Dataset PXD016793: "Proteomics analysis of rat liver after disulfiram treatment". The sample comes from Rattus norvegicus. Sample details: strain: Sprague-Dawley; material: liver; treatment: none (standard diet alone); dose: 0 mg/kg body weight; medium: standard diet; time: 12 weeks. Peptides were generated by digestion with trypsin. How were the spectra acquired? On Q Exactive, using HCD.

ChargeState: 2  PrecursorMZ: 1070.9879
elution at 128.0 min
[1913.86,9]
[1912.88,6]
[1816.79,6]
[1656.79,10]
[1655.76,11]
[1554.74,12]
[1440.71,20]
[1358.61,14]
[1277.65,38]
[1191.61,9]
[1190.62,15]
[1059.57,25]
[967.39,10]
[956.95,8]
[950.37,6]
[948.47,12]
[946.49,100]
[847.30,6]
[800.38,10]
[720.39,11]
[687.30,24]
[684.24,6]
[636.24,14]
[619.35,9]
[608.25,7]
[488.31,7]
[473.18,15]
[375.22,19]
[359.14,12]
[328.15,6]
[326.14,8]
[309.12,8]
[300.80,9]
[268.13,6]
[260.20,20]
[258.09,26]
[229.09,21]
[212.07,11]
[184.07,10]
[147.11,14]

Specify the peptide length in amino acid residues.
It contains 18 residues.

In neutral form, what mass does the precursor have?
Take the m/z, subtract 1.00728, multiply what remains by 2, and you get 2139.961 Da.

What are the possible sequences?
NNPC[Carbamidomethyl]TNYSMLPETMIDLK (confidence 0.99)

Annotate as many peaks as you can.
y1 at 147.11, y2 at 260.20, y3 at 375.22, y4 at 488.31, y5 at 619.35, y6 at 720.39, y8 at 946.49, y9 at 1059.57, y10 at 1190.62, y11 at 1277.65, y12 at 1440.71, y13 at 1554.74, y16 at 1912.88, y16(2+) at 956.95, b2 at 229.09, b3 at 326.14, b2-NH3 at 212.07, b3-NH3 at 309.12, b6-NH3 at 684.24, b7-NH3 at 847.30, PC[Carbamidomethyl] internal at 258.09, PET internal at 328.15, PC[Carbamidomethyl]T internal at 359.14, NPC[Carbamidomethyl]T internal at 473.18, PC[Carbamidomethyl]TNY internal at 636.24, PETMID internal at 687.30

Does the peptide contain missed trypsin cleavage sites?
Zero missed sites.